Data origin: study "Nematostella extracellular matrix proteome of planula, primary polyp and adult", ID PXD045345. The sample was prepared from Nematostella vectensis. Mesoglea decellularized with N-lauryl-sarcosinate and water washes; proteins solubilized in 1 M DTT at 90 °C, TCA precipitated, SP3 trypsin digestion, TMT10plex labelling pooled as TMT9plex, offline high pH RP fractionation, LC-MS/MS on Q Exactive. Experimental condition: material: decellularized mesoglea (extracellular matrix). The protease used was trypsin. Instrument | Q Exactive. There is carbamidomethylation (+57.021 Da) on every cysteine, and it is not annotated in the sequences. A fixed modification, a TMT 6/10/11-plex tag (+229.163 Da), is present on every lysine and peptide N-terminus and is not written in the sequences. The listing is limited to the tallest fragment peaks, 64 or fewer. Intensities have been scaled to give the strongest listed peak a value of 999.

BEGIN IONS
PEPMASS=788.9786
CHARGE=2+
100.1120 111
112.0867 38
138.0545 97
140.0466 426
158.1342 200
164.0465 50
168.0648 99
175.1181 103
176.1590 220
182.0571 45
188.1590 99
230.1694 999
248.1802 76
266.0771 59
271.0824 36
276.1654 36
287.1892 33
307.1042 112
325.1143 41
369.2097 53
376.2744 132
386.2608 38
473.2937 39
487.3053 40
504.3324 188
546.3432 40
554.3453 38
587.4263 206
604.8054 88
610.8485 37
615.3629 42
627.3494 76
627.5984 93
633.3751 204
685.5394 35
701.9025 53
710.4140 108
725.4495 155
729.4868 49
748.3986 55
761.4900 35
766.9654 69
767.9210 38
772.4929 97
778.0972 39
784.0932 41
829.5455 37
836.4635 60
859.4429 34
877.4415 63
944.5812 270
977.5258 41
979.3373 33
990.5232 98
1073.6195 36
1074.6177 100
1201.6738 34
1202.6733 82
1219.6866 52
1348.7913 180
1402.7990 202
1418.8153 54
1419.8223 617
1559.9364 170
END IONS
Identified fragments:
376.2744  y1
504.3324  y2
633.3751  y3
748.3986  y4
877.4415  y5
990.5232  y6
587.4263  b1
829.5455  b3
944.5812  b4
1073.6195  b5
1201.6738  b6
487.3053  y2-NH3
615.3629  y3-H2O
230.1694  cleaved tag
Top hit: KLEDEQK
Confidence in the match: 0.99
Monoisotopic mass: 1575.9441 Da | Explained intensity: 34% | Cleavages seen: 6 of 6 | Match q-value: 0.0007 | Residues whose order the peaks leave open: none